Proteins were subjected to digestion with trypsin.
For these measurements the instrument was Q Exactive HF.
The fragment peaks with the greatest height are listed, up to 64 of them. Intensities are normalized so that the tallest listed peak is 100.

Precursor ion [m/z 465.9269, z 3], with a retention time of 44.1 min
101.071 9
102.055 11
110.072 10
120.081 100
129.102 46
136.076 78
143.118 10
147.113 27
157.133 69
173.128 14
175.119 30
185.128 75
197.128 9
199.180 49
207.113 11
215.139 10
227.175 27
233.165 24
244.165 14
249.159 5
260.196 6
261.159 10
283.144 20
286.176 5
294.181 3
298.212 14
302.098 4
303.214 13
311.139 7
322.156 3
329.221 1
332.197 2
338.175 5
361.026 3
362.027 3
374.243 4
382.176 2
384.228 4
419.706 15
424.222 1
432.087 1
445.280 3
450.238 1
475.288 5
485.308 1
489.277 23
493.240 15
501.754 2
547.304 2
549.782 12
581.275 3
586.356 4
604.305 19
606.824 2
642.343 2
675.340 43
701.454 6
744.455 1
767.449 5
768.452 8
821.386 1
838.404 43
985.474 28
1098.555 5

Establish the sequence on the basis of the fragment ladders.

The 3+ precursor at m/z 465.9269 corresponds to a neutral mass of 1394.759 Da.

y series from the C-terminal end, starting value H2O + H+ (19.018):
y1 175.119: +156.101 = R
y2 303.214: +128.095 = K
y ion 489.277: +186.063 = tentatively W, or A + D, or E + G, order unknown
y ion 604.305: +115.028 = D
y ion 675.340: +71.035 = A
y ion 838.404: +163.064 = Y
y ion 985.474: +147.070 = F
y ion 1098.555: +113.081 = L/I
Remainder from the last y ion to MH+: 297.21 = a stretch of undetermined residues

b-ion ladder, read starting at the N-terminus, from a single proton (1.007):
b2 185.128: +184.121 = tentatively A + L/I, order unknown
b3 298.212: +113.084 = L/I

Sequence with mass gaps: <184.121>LLFYAD<186.063>KR. Any L could be I.

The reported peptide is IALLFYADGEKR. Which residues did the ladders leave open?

184.121 = IA (calculated 184.121)
186.063 = GE (calculated 186.064)
Total: 1394.756 Da calculated, 1394.759 Da from the precursor.

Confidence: very strong, 99%
Ions assigned:
y1 175.12
y2 303.21
y4 489.28
y5 604.31
y6 675.34
y6(2+) 338.18
y7 838.40
y7(2+) 419.71
y8 985.47
y8(2+) 493.24
y9 1098.56
y9(2+) 549.78
b2 185.13
b3 298.21
a2 157.13
internal LL-CO 199.18
internal LL 227.18
internal LF-CO 233.17
internal LF 261.16
internal FY-CO 283.14
internal DGE 302.10
internal FY 311.14
internal LLF 374.24
internal FYA 382.18
internal LFY 424.22
internal ALLF 445.28
Imm-E 102.06
Imm-F 120.08
Imm-Y 136.08